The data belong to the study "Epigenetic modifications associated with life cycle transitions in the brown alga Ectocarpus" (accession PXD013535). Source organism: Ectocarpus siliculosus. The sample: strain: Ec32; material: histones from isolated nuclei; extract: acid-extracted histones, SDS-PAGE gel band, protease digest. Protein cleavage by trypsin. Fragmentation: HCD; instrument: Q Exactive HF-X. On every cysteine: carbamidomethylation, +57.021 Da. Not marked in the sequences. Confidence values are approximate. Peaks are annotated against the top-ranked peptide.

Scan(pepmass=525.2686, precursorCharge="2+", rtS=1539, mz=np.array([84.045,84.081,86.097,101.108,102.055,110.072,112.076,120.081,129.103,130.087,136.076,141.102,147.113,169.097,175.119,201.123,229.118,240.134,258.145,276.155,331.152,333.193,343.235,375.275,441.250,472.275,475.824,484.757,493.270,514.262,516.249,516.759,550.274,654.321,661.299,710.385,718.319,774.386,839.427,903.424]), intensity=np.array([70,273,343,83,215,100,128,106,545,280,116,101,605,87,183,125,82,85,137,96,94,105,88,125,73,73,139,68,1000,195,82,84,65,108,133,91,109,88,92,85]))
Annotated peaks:
precursor-64^2	493.270
y1	147.113
y1-18	129.103
imm. L/I	86.097
y1-17	130.087
imm. K-17	84.081
imm. E	102.055
b4	514.262
y2-18	258.145
b5	661.299
y2	276.155
b5^2	331.152
b7-64	839.427
b6-64	710.385
b6	774.386
b7	903.424
precursor-17^2	516.759
imm. K	101.108
y4-64	472.275
imm. E-18	84.045
Proposed peptides: {"RIEDM(ox)LEK": 0.99}
Mods: oxidation on M5
Monoisotopic mass: 1048.5223 Da
Cleavages seen: 4 of 7
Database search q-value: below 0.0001
From protein: Adenylosuccinate synthetase (Esi_0308_0007, D7FWL0)
Measured neutral mass: 1048.523 Da
Residues whose order the peaks leave open: R1-D4